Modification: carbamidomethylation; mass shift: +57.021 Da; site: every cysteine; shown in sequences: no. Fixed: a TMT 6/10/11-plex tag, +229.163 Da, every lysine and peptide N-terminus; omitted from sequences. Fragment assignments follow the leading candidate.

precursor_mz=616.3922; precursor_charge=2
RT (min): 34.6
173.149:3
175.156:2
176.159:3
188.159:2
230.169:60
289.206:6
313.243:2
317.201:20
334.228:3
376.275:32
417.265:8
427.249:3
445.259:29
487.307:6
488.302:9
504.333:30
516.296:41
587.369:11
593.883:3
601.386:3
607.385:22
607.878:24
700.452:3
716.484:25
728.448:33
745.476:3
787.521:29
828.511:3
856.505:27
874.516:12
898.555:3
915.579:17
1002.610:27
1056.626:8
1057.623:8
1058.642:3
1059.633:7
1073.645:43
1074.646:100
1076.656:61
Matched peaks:
- y1 +K, 376.28
- y2 +Q, 504.33
- y4 +VL, 716.48
- y5 +A, 787.52
- y6 +Q, 915.58
- b1 +S, 317.20
- b2 +Q, 445.26
- b3 +A, 516.30
- b5 +VL, 728.45
- b6 +Q, 856.51
- y2-NH3, 487.31
- y6-NH3, 898.56
- b2-H2O, 427.25
- a1, 289.21
- a2, 417.27
- a3, 488.30
- a5, 700.45
- a6, 828.51
- precursor-H2O++, 607.39
- precursor-NH3++, 607.88
- cleaved tag, 230.17
Candidate sequences: {"SQAVLQK": "98%"}
PTMs: only the fixed ones; Calculated monoisotopic mass: 1230.7702 Da; Precursor error: -0.3 ppm; Explained intensity: 59%; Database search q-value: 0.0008

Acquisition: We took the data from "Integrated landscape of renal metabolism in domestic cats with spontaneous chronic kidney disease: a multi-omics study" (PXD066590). Sample source (organism): Felis catus. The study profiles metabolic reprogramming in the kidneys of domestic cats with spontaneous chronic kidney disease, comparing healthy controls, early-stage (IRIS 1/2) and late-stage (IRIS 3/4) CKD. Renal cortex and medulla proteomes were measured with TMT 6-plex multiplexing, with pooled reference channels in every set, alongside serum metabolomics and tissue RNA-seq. Sample conditions: material: kidney cortex. Cleaved with trypsin. Instrument used: Orbitrap Fusion Lumos.